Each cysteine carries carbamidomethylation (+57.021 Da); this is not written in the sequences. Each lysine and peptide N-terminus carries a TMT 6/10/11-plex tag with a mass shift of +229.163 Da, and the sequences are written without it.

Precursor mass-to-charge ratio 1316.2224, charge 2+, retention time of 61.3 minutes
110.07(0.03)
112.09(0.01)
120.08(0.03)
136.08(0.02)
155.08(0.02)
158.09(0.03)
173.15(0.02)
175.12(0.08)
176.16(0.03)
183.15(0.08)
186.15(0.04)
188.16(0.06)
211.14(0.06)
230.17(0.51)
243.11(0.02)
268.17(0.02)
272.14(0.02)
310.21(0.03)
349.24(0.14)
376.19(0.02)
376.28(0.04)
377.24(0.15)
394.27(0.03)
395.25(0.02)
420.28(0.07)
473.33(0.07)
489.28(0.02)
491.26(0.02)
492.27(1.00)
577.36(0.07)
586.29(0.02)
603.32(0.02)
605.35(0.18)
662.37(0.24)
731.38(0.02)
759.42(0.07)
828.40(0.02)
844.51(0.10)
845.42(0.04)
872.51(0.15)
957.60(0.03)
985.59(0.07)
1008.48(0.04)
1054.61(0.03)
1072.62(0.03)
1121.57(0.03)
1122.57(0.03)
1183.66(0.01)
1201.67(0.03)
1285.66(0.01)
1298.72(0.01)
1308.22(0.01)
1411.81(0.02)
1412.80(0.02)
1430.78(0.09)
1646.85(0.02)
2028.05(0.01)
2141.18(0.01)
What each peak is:
| m/z | ion |
|---|---|
| 175.12 | y1 |
| 376.19 | y3 |
| 489.28 | y4 |
| 603.32 | y5 |
| 731.38 | y6 |
| 845.42 | y7 |
| 1008.48 | y8 |
| 1121.57 | y9 |
| 1430.78 | y12 |
| 1646.85 | y14 |
| 377.24 | b1 |
| 492.27 | b2 |
| 605.35 | b3 |
| 662.37 | b4 |
| 759.42 | b5 |
| 872.51 | b6 |
| 985.59 | b7 |
| 1072.62 | b8 |
| 1201.67 | b9 |
| 1298.72 | b10 |
| 1411.81 | b11 |
| 158.09 | y1-NH3 |
| 272.14 | y2-NH3 |
| 586.29 | y5-NH3 |
| 828.40 | y7-NH3 |
| 1054.61 | b8-H2O |
| 1183.66 | b9-H2O |
| 349.24 | a1 |
| 577.36 | a3 |
| 844.51 | a6 |
| 957.60 | a7 |
| 155.08 | int(GP) |
| 183.15 | int(PL-CO) |
| 211.14 | int(PL) |
| 243.11 | int(NQ) |
| 268.17 | int(LGP) |
| 310.21 | int(PLV) |
| 112.09 | imm R-NH3 |
| 120.08 | imm F |
| 136.08 | imm Y |
| 230.17 | cleaved tag |
| 1122.57 | y9 isotope |
| 1412.80 | b11 isotope |
Candidate: FDLGPLLSEPLVLYNQNLSNR 0.99
Calculated monoisotopic mass: 2630.4271 Da
Error: +1.2 ppm
Share of listed intensity explained: 88%
Bond coverage: 19 of 20
Protein match: Myozenin-1 (Myoz1, Q9JK37)
Position in protein: 242-262
Taxon: Mus musculus
Precursor neutral mass: 2630.430 Da
Stretches of unproven order: S19-N20

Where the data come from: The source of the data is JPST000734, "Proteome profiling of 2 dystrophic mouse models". Sampled organism(s): Mus musculus. Sample conditions: strain: C57BL/6 background; material: tibialis anterior muscle; health: mixed: healthy and Duchenne muscular dystrophy models; time: 16 weeks of age; multiplexed genotypes: wild type, mdx, mdx52 (3 mice each); fraction: IEF fraction 35. The protein sample was treated with trypsin for digestion. How were the spectra acquired? On Q Exactive, using HCD.